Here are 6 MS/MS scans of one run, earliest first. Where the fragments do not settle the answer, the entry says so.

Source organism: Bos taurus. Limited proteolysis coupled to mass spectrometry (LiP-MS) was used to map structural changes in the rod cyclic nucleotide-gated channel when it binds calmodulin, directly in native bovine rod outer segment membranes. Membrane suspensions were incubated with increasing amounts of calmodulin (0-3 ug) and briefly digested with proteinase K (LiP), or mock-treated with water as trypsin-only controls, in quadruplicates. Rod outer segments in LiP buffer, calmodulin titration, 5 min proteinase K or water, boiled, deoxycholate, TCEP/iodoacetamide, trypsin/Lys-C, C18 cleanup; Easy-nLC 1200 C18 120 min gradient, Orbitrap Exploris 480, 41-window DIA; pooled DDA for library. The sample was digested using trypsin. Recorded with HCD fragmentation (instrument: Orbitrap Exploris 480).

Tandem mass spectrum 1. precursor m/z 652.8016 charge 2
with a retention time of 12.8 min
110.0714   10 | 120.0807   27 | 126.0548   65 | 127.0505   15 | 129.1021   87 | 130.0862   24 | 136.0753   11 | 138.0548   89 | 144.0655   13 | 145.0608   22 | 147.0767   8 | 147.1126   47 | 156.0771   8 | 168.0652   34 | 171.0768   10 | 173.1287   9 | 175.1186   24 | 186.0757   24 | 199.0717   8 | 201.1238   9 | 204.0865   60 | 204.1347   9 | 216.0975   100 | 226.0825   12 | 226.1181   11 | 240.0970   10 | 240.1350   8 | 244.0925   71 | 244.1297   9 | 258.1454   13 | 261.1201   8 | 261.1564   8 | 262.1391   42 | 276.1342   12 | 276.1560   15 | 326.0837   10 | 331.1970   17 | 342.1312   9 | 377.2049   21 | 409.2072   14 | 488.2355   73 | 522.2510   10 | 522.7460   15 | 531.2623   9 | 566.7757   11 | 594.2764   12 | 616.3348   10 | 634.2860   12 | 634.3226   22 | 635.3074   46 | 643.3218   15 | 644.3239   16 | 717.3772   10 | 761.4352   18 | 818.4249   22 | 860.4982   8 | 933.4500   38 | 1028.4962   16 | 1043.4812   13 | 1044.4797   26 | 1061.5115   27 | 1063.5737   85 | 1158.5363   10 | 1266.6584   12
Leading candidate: [Carbamidomethyl]-DAQDTTKPEDK 60%; alternatively D[Carbamidomethyl]AQDTTKPEDK 30%
Fragment matches for the leading candidate: 129.1021 (y1-H2O), 130.0862 (y1-NH3), 145.0608 (a1), 147.1126 (y1), 216.0975 (a2), 226.0825 (b2-H2O), 244.0925 (b2), 244.1297 (y2-H2O), 262.1391 (y2), 331.1970 (internal-TTK), 342.1312 (internal-PED), 488.2355 (y4), 522.2510 (y9-H2O^2+), 522.7460 (y9-NH3^2+), 531.2623 (y9^2+), 566.7757 (y10^2+), 616.3348 (y5), 717.3772 (y6), 818.4249 (y7), 933.4500 (y8), 1044.4797 (y9-NH3), 1061.5115 (y9)

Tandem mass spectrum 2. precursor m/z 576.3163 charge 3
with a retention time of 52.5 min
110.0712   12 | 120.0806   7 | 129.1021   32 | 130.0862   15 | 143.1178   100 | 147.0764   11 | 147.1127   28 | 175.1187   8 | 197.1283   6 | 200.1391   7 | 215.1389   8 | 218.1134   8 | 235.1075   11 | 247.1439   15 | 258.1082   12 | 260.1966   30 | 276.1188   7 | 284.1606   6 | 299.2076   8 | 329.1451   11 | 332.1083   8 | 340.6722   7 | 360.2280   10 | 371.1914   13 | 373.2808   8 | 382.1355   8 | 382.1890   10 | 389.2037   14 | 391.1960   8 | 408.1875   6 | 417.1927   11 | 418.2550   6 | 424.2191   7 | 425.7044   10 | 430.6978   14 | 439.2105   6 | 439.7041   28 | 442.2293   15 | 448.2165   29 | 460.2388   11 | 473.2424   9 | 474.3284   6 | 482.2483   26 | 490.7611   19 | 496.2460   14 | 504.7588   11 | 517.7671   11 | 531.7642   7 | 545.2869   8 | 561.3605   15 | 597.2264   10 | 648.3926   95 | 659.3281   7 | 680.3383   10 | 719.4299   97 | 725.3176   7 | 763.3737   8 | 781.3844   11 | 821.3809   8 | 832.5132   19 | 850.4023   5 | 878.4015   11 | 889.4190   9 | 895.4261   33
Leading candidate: [Carbamidomethyl]-IKHEDTNLASSTIIK 50%; alternatively IKH[Carbamidomethyl]EDTNLASSTIIK 10%; alternatively IK[Carbamidomethyl]HEDTNLASSTIIK 10%; alternatively other 30%
Fragment matches for the leading candidate: 110.0712 (immonium H), 129.1021 (y1-H2O), 130.0862 (y1-NH3), 143.1178 (a1), 147.1127 (y1), 197.1283 (internal-TI-H2O), 215.1389 (internal-TI), 258.1082 (internal-SST-H2O), 260.1966 (y2), 276.1188 (internal-SST), 299.2076 (b2), 340.6722 (b5^2+), 373.2808 (y3), 382.1355 (internal-HED), 382.1890 (b6-H2O^2+), 389.2037 (internal-SSTI), 391.1960 (b6^2+), 418.2550 (b3-H2O), 439.2105 (b7-H2O^2+), 439.7041 (b7-NH3^2+), 448.2165 (b7^2+), 474.3284 (y4), 496.2460 (b8-NH3^2+), 504.7588 (b8^2+), 531.7642 (b9-NH3^2+), 561.3605 (y5), 648.3926 (y6), 680.3383 (b5), 719.4299 (y7), 763.3737 (b6-H2O), 781.3844 (b6), 832.5132 (y8), 878.4015 (b7-NH3), 895.4261 (b7)

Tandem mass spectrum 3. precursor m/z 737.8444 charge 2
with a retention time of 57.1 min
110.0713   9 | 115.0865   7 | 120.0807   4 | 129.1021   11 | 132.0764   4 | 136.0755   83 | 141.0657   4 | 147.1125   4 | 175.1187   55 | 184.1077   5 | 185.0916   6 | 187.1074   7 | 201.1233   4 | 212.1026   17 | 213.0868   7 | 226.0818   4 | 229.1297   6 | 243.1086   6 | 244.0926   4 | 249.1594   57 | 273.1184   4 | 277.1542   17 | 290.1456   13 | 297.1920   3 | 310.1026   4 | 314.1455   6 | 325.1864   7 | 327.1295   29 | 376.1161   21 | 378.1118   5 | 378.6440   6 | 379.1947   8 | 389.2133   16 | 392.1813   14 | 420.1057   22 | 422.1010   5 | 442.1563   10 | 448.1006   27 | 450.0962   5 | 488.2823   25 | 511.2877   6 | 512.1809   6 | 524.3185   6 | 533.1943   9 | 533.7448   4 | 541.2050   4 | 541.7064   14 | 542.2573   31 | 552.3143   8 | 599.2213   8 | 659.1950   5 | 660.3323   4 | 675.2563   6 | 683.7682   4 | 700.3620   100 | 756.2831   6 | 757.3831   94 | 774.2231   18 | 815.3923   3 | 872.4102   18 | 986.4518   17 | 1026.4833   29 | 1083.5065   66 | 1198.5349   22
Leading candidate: YLDPNDPD[Carbamidomethyl]VVDR 75%; alternatively other 25%
Fragment matches: 136.0755 (immonium Y), 175.1187 (y1), 184.1077 (internal-PN-CO), 185.0916 (internal-DP-CO), 212.1026 (internal-PN), 213.0868 (internal-DP), 249.1594 (a2), 273.1184 (y2-NH3), 277.1542 (b2), 290.1456 (y2), 327.1295 (internal-DPN), 379.1947 (y6^2+), 389.2133 (y3), 392.1813 (b3), 442.1563 (internal-DPND), 488.2823 (y4), 533.7448 (y9-NH3^2+), 542.2573 (y9^2+), 660.3323 (y5), 757.3831 (y6), 872.4102 (y7), 986.4518 (y8), 1083.5065 (y9), 1198.5349 (y10)

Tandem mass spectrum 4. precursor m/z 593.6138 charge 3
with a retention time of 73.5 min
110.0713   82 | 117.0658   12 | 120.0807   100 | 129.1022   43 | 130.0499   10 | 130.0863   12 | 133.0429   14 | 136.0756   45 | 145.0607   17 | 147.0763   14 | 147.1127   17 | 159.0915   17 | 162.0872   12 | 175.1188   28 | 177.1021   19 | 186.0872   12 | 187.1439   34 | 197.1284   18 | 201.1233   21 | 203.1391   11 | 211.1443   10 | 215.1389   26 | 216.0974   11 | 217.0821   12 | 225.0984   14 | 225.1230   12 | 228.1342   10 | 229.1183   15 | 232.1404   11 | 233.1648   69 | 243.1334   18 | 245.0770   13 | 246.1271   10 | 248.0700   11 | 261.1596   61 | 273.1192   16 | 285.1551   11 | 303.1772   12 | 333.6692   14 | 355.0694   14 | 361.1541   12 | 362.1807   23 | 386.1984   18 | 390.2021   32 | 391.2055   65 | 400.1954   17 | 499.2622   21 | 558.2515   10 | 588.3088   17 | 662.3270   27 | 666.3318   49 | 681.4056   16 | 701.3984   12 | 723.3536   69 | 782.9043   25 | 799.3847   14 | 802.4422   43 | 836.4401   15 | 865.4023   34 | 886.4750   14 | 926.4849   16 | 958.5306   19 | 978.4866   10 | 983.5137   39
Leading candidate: SGQYSC[Carbamidomethyl]IFLPEH[Carbamidomethyl]AGR 65%; alternatively SGQYSC[Carbamidomethyl]IFLPE[Carbamidomethyl]HAGR 5%; alternatively other 30%
Fragment matches for the leading candidate: 110.0713 (immonium H), 117.0658 (a2), 120.0807 (immonium F), 133.0429 (immonium C(cam)), 136.0756 (immonium Y), 145.0607 (b2), 175.1188 (y1), 232.1404 (y2), 273.1192 (b3), 303.1772 (y3), 361.1541 (internal-SC[Carbamidomethyl]I), 362.1807 (y6^2+), 723.3536 (y6), 836.4401 (y7), 983.5137 (y8)

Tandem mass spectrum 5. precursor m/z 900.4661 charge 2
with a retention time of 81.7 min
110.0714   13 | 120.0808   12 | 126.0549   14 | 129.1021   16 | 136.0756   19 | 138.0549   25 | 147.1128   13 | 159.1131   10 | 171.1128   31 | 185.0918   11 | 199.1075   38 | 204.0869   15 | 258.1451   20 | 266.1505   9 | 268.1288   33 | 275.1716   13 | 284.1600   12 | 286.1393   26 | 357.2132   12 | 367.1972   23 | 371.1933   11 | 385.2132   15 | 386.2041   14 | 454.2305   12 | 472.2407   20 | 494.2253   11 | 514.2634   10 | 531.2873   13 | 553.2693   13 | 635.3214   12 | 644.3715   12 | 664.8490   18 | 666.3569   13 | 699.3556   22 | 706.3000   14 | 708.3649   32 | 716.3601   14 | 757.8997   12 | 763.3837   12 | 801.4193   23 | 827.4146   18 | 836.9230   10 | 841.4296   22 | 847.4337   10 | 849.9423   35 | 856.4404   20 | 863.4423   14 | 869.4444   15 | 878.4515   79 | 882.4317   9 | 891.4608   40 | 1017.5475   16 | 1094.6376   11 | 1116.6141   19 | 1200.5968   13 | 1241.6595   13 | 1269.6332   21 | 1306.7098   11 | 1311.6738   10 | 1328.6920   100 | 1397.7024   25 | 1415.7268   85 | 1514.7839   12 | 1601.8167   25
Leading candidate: TPSVSPDVTHLLQQQK, carrying a sodium ion in place of a proton (+21.982 Da) at an undetermined site 90%
Fragment matches: 110.0714 (immonium H), 129.1021 (y1-H2O), 147.1128 (y1), 171.1128 (a2), 185.0918 (internal-PS), 199.1075 (b2), 258.1451 (a3), 266.1505 (internal-PSV-H2O), 268.1288 (b3-H2O), 275.1716 (y2), 284.1600 (internal-PSV), 286.1393 (b3), 367.1972 (b4-H2O), 371.1933 (internal-PSVS), 386.2041 (y3-NH3), 454.2305 (b5-H2O), 472.2407 (b5), 514.2634 (y4-NH3), 531.2873 (y4), 635.3214 (b12^2+), 644.3715 (y5), 664.8490 (y11^2+), 699.3556 (b13^2+), 706.3000 (b7), 708.3649 (y12^2+), 757.8997 (y13^2+), 763.3837 (b14^2+), 801.4193 (y14^2+), 827.4146 (b15^2+), 841.4296 (y15-NH3^2+), 849.9423 (y15^2+), 891.4608 (prec-H2O^2+), 1094.6376 (y9), 1269.6332 (b12), 1311.6738 (y11-NH3), 1328.6920 (y11), 1397.7024 (b13), 1415.7268 (y12), 1514.7839 (y13), 1601.8167 (y14)

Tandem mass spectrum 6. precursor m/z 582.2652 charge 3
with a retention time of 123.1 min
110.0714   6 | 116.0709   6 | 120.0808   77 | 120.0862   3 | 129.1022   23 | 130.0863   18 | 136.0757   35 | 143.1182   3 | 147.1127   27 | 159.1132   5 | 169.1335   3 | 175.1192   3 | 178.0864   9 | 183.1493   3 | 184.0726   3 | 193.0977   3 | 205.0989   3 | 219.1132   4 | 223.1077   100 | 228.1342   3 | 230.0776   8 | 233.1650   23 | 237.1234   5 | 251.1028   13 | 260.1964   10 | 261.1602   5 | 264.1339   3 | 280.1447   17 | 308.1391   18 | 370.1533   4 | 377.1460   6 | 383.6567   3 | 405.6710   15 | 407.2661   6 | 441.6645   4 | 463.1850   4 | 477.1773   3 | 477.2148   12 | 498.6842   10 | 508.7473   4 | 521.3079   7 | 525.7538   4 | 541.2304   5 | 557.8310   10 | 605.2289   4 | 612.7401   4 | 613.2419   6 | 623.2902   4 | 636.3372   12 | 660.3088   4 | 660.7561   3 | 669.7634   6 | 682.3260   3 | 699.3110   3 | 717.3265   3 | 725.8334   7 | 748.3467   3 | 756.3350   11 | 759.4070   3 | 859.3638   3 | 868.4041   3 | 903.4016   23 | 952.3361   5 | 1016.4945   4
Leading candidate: SYMTYVDNIDNFLK with a sodium ion in place of a proton (+21.982 Da) (unlocalised) 90%
Fragment matches: 120.0808 (immonium F), 129.1022 (y1-H2O), 130.0863 (y1-NH3), 136.0757 (immonium Y), 147.1127 (y1), 223.1077 (a2), 228.1342 (internal-NI), 230.0776 (internal-DN), 251.1028 (b2), 260.1964 (y2), 261.1602 (y4^2+), 377.1460 (internal-DNF), 407.2661 (y3), 521.3079 (y4), 623.2902 (y10-NH3^2+), 636.3372 (y5), 682.3260 (y11^2+)